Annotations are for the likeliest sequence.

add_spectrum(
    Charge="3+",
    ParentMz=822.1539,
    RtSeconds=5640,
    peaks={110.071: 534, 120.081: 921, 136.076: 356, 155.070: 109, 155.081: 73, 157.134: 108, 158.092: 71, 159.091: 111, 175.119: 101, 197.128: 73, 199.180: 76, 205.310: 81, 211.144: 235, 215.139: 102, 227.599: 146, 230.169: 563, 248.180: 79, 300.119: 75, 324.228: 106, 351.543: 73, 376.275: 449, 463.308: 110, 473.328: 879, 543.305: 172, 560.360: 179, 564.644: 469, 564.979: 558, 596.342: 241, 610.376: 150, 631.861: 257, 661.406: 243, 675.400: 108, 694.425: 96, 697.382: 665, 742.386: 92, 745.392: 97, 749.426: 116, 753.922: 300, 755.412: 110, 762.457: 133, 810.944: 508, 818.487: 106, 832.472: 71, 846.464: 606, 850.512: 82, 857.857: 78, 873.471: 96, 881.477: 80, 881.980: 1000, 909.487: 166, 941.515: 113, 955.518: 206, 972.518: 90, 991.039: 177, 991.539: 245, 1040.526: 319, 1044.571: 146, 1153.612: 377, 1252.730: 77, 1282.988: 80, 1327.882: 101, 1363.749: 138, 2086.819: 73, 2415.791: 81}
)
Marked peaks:
mz,ion
110.071,Imm-H
215.139,a2+
230.169,tag ion
324.228,IPL internal
376.275,y1+
473.328,y2+
560.360,y3+
661.406,y4+
762.457,y5+
909.487,b8+
1040.526,b9+
1153.612,b10+
1363.749,b12+
Interpretation: ELTLMALHMIPLILLTTSPK[+229.1629] - fairly confident
Modified residues: a TMT 6/10/11-plex tag on K20
Formula: C111[13C]4H199N24[15N]O29S2
Precursor mass error: -0.5 ppm
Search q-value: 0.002
Stretches of unproven order: E1-H8, P11-L12

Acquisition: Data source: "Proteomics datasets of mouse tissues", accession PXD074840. Source organism: Mus musculus. Sample details: strain: C57BL/6N; sex: male and female mixed in TMT set. Digestion of the proteins employed trypsin. Fragment spectra were generated by HCD and measured on Orbitrap Exploris 240.